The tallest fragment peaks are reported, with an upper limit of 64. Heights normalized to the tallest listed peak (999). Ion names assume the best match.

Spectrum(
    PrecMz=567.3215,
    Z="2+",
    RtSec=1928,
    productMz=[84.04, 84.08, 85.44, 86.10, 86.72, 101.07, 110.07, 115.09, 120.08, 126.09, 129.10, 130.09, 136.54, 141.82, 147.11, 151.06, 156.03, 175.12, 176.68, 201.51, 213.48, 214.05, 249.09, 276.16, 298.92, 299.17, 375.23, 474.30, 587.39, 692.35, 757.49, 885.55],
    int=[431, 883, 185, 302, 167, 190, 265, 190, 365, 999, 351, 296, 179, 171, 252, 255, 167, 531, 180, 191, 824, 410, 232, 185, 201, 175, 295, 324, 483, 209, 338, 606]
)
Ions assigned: 126.09 -> imm. K(ac)-NH3 | 885.55 -> y7 | 175.12 -> y1 | 587.39 -> y5 | 84.04 -> imm. Q-NH3 | 757.49 -> y6 | 474.30 -> y4 | 86.10 -> imm. L/I | 375.23 -> y3 | 249.09 -> b2 | 101.07 -> imm. Q | 276.16 -> y2
Interpretation: TM[Oxidation]QK[Acetyl]LVVTR - 99%
Modified residues: oxidation on M2 and acetylation on K4
Chemical formula: C48H88N14O15S
Calculated monoisotopic mass: 1132.6274 Da
Precursor error: +0.9 ppm
Explained intensity: 45%
Bonds covered: 7 of 8

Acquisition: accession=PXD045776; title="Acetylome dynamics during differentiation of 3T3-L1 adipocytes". The sample derives from Mus musculus. Sample conditions: strain: 3T3-L1; material: differentiating adipocyte cells; extract: acetyl-lysine peptide immunoaffinity enrichment. The proteins were cleaved with trypsin. The peptides were measured on Q Exactive HF.